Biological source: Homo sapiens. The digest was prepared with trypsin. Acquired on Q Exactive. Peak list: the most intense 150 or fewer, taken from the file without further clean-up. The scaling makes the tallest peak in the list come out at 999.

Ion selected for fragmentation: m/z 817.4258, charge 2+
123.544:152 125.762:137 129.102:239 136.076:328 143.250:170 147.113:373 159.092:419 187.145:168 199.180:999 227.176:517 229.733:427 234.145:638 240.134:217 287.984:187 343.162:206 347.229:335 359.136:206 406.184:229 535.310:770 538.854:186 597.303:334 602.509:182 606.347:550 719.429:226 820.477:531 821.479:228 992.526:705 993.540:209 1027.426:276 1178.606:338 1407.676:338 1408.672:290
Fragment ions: y1 at 147.113; y2 at 234.145; y3 at 347.229; y5 at 535.310; y6 at 606.347; y7 at 719.429; y8 at 820.477; y9 at 992.526; y10 at 1178.606; y12 at 1407.676; b2 at 227.176; y1-H2O at 129.102; a2 at 199.180; LDN internal at 343.162; WD(cam) internal at 359.136; immonium W at 159.092; y8 iso1 at 821.479; y12 iso1 at 1408.672
Proposed peptide: LLDNWD(cam)TLASTLSK
Match confidence: 90%
Formula: C72H116N18O25
Calculated monoisotopic mass: 1632.8359 Da
Mass error: +0.7 ppm
Intensity explained: 71%
Species: Bos taurus
Measured neutral mass: 1632.837 Da
Stretches of unproven order: D3-N4, S10-T11